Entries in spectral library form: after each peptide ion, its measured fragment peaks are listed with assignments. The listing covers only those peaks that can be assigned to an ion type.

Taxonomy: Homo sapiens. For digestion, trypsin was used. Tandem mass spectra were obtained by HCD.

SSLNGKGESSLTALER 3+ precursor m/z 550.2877
102.0549 22 imm E
147.0758 23 a2
157.0600 6 b2-H2O
158.0919 5 y1-NH3
175.0708 22 b2
175.1183 38 y1
270.1434 16 b3-H2O
304.1595 10 y2
417.2439 31 y3
465.2204 6 b10-H2O++
488.2805 47 y4
589.3279 100 y5
624.3352 11 y12++
672.3475 8 y13-H2O++
672.8430 8 y13-NH3++
681.3531 20 y13++
702.4153 17 y6
728.8835 5 y14-H2O++
729.3821 6 y14-NH3++
737.8932 16 y14++
755.3702 5 b8-H2O
773.3719 11 b8
789.4414 10 y7
876.4762 10 y8
929.4304 10 b10-H2O
947.4373 9 b10
1044.5214 4 y10-H2O
1062.5389 22 y10
Estimated confidence: secure, 99%

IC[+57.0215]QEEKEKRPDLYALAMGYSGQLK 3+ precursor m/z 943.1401
101.0709 19 imm Q
129.1018 47 y1-H2O
130.0859 21 y1-NH3
136.0752 29 imm Y
147.1118 41 y1
246.1264 11 a2
260.1945 40 y2
274.1206 48 b2
402.1777 31 b3
445.2772 23 y4
531.2199 19 b4
532.3064 30 y5
695.3695 10 y6
707.3386 76 b11++
752.3869 55 y7
763.8691 12 b12++
845.4113 21 b13++
880.9279 40 b14++
883.4290 44 y8
905.4356 49 y23+++
937.1378 19 p-H2O+++
937.4695 100 b15++
954.4695 59 y9
956.0087 35 y17++
972.9871 47 b16++
973.4866 68 b16++ iso1
1038.5221 22 b17++
1067.0216 17 b18++
1084.5740 30 y19++
1138.5858 10 y11
1140.5710 23 y20-NH3++
1148.5629 19 b19++
1213.6091 28 y21++
1220.5876 9 b21++
1269.1244 24 y22-NH3++
1277.6266 30 y22++
1284.6227 31 b22++
1301.6382 9 y12
1341.1486 23 b23++
1414.7302 38 y13
Estimated confidence: secure, 99%

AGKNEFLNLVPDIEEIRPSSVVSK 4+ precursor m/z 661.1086
102.0548 2 imm E
120.0805 15 b3-H2O++
129.1018 9 y1-H2O
130.0861 3 y1-NH3
147.1124 5 y1
177.1015 5 b4-H2O++
185.0913 3 internal-PS
186.1230 2 internal-GK
200.1377 3 internal-LN-CO
201.1225 2 internal-DI-CO
213.0860 9 internal-PD
216.1329 3 y2-H2O
228.1333 5 internal-LN
229.1170 1 internal-DI
234.1437 14 y2
244.0915 2 internal-NE
326.1685 4 internal-PDI
327.2032 2 internal-NLV
333.2112 3 y3
380.7005 2 b7++
391.1586 1 internal-NEF
429.2101 5 b8-NH3++
437.7232 9 b8++
455.2144 2 internal-PDIE
485.2590 2 b9-H2O++
485.7539 2 b9-NH3++
494.2637 9 b9++
500.2424 3 b5
519.2786 15 y14+++
519.6144 16 y14+++ iso1
584.2551 2 internal-PDIEE
615.8351 2 y11++
647.3152 6 b6
672.3779 11 y12++
703.3955 4 y7
729.8888 5 y13++
743.3627 2 b7-NH3
760.3975 6 b7
769.4064 2 y14-H2O++
769.9041 3 y14-NH3++
778.4161 100 y14++
827.9494 7 y15++
857.4096 3 b8-NH3
874.4364 19 b8
941.5115 2 y17++
970.4873 3 b9-NH3
987.5242 15 b9
1086.5814 2 b10
1101.6190 2 y10
1230.6545 2 y11
1343.7301 2 y12
Estimated confidence: secure, 99%

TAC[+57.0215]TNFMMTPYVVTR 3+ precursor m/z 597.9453
104.0528 38 imm M
120.0805 45 imm F
133.0426 7 imm C(cam)
136.0752 24 imm Y
145.0964 23 a2
173.0913 23 b2
175.1181 8 y1
199.1067 2 internal-TP
201.1225 2 internal-VT
205.0980 2 internal-MT-CO
216.0974 2 internal-TN
233.0932 2 internal-MT
233.1277 13 internal-PY-CO
259.1381 2 y2-NH3
261.1229 10 internal-PY
276.1653 4 y2
333.1200 2 b3
360.1912 5 internal-PYV
362.2058 12 internal-YVV
363.1634 4 internal-TNF
367.7130 27 y6++
375.2351 11 y3
376.1284 2 internal-C[+57.0215]TN
418.2357 6 y7++
461.2358 6 internal-TPYV
474.3010 22 y4
474.7530 2 y8-H2O++
523.1970 2 internal-C[+57.0215]TNF
524.1955 2 internal-NFMM
530.1970 4 b5-H2O
548.2078 4 b5
637.3657 23 y5
677.2661 7 b6-H2O
678.2545 5 b6-NH3
695.2793 17 b6
734.4185 100 y6
808.3079 5 b7-H2O
809.2908 6 b7-NH3
826.3152 6 b7
835.4633 21 y7
966.5047 19 y8
Estimated confidence: secure, 99%

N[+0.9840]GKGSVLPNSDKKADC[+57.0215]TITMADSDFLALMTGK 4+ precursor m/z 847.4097
104.0528 12 imm M
120.0804 45 imm F
129.1018 55 y1-H2O
186.1236 11 y2-H2O
187.1436 12 internal-TI-CO
204.1338 20 y2
205.1002 23 internal-TM-CO
212.1018 16 internal-PN
215.1373 7 internal-TI
233.0943 20 internal-TM
283.1388 14 b3-H2O
305.1805 43 y3
329.1793 13 b7++
358.1718 9 b4
424.2524 11 internal-VLPN
436.2201 54 y4
445.2013 8 b5
526.2603 13 b6-H2O
544.2714 45 b6
549.3036 41 y5
620.3395 82 y6
629.3567 8 a7
639.3457 21 b7-H2O
657.3542 100 b7
663.3206 9 b19+++
663.6559 15 b19+++ iso1
707.0050 8 b20+++
733.4239 42 y7
769.0254 11 b22+++
769.3629 21 b22+++ iso1
798.3846 8 y15-H2O++
836.3766 24 b24+++
836.7166 41 b24+++ iso1
887.4213 21 b17++
935.4486 11 b18-NH3++
943.9607 27 b18++
985.9665 11 b19-NH3++
994.4931 14 b19++
994.9887 19 b19++ iso1
995.5074 41 y9
1051.5021 8 b20-NH3++
1082.5502 38 y10
1197.5754 71 y11
1250.6028 13 y12-H2O
1251.5874 11 y12-NH3
1254.0692 11 b24++
1268.6139 62 y12
1399.6516 27 y13
1500.6982 30 y14
Estimated confidence: secure, 99%